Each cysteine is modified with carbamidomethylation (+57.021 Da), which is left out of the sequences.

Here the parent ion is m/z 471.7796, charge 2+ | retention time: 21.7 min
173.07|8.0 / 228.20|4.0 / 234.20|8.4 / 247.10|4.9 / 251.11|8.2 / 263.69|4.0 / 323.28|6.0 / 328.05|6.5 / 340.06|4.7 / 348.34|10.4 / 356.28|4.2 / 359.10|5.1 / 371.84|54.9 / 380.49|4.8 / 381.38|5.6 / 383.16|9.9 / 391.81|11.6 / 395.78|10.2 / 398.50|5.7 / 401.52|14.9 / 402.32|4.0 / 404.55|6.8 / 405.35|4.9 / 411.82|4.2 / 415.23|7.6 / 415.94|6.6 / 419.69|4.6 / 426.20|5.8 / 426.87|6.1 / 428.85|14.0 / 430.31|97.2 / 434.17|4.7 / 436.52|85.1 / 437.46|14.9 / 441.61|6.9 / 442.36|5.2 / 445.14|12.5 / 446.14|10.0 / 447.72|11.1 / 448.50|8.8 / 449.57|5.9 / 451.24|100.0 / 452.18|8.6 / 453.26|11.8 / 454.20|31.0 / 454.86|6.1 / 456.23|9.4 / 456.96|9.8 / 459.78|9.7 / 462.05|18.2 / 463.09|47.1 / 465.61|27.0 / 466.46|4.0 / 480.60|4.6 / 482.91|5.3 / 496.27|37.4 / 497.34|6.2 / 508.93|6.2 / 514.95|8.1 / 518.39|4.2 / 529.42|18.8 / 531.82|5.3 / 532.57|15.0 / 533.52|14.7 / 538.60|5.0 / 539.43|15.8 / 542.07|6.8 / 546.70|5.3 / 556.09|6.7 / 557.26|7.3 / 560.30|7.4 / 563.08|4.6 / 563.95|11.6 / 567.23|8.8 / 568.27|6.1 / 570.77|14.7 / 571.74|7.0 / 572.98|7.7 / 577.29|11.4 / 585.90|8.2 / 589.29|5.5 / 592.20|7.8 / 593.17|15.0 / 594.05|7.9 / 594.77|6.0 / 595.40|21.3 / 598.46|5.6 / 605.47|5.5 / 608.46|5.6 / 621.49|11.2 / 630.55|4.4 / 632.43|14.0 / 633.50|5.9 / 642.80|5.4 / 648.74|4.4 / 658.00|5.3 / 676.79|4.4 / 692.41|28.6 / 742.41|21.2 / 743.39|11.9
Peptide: TVFVIAHR - 85% or anything else - 15%
Modified residues: none
Formula: C44H71N13O10
Calculated mass: 941.5447 Da
Backbone bonds with an ion: 4 of 7
Measured neutral mass: 941.545 Da
Order taken from the database: T1-V2, A6-R8
Annotated peaks: 371.84 = y6++, 463.09 = p-H2O++, 496.27 = y4, 595.40 = y5, 742.41 = y6, 743.39 = y6 iso1, 348.34 = b3, 383.16 = y3, 173.07 = a2, 560.30 = b5, 497.34 = y4 iso1

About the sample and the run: Source organism: Eubacterium limosum. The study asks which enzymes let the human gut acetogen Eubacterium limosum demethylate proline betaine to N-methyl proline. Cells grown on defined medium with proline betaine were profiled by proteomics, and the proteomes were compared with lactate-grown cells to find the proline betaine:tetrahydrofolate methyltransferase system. Enzyme: trypsin. These spectra were measured on Orbitrap Fusion. Expect fragment mass errors of up to 0.5 m/z.